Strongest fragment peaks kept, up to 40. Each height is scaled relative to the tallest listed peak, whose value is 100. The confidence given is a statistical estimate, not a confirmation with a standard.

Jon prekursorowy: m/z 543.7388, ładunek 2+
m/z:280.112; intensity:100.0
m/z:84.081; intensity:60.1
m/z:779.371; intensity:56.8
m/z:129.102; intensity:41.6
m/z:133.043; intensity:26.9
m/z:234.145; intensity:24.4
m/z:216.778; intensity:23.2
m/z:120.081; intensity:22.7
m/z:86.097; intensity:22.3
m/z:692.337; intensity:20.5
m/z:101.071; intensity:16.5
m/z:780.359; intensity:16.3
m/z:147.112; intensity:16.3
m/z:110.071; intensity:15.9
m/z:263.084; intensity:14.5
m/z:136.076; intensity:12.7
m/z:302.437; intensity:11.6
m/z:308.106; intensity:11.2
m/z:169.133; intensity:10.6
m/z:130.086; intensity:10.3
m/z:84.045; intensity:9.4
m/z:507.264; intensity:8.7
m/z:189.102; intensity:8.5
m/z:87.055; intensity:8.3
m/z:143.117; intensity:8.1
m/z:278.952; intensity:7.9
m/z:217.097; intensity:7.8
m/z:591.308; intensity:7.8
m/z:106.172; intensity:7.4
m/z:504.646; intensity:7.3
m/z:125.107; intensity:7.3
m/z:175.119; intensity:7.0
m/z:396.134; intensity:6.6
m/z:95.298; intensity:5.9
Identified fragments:
147.11,y1
234.15,y2
507.26,y4
692.34,y6
779.37,y7
308.11,b2
129.10,y1-H2O
130.09,y1-NH3
133.04,a1
280.11,a2
84.05,imm Q-NH3
84.08,imm K-NH3
86.10,imm L/I
101.07,imm Q
120.08,imm F
Top candidate: C(cam)FSGQC(cam)ISK, very strong, 99%
Modifications: carbamidomethylation on C1 and carbamidomethylation on C6; Elemental formula: C44H71N13O15S2; Calculated mass: 1085.4634 Da; Error: -0.3 ppm; Explained intensity: 70%; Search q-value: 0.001; Protein match: Complement component C7 (C7, P10643); Organism: Homo sapiens; Neutral mass: 1085.463 Da; Order not shown by the fragments: C1-F2, G4-Q5, C6-I7

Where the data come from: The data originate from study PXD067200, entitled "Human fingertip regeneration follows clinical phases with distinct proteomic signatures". Origin (species): Homo sapiens. Recorded for this sample: material: wound fluid; clinical group: fingertip amputation wound; treatment: silicone finger cap. The proteins had been digested by trypsin. These spectra were measured on Q Exactive HF.